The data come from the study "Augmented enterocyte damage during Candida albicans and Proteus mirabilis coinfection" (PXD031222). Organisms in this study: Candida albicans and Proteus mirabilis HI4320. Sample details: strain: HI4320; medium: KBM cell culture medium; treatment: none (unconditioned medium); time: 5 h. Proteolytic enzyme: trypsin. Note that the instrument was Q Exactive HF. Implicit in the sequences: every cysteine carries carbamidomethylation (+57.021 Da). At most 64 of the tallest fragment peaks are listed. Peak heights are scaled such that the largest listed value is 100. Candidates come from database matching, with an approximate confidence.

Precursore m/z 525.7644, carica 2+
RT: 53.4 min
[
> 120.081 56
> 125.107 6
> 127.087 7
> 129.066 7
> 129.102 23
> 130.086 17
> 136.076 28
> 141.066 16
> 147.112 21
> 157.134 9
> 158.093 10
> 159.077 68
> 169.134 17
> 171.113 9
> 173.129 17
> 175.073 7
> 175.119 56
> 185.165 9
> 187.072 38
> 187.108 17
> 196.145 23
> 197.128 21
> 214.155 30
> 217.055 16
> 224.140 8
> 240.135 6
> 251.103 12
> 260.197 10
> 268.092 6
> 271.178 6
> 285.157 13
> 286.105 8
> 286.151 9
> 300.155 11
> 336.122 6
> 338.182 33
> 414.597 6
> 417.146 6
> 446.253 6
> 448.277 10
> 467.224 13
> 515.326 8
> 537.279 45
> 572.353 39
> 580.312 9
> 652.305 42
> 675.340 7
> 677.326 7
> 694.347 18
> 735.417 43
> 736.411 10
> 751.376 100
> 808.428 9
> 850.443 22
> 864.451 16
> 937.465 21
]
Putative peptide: DALGNIEYR
Assignment confidence: 80%
Runners-up: DAIVDSFQR, 15%
Another sequence also explains some of the peaks.
Marked peaks (top candidate):
y1+ +R: 175.119
y2+ +Y: 338.182
y3+ +E: 467.224
y4+ +I: 580.312
y5+ +N: 694.347
y6+ +G: 751.376
y7+ +L: 864.451
b2+ +DA: 187.072
b3+ +L: 300.155
y1-NH3+: 158.093
y5-NH3+: 677.326
a2+: 159.077
int LGN: 285.157
immonium Y: 136.076
Another precursor seems to contribute: LSDYGVQLR (2+, m/z 525.78): y4+ 515.326, y5+ 572.353, y6+ 735.417, y7+ 850.443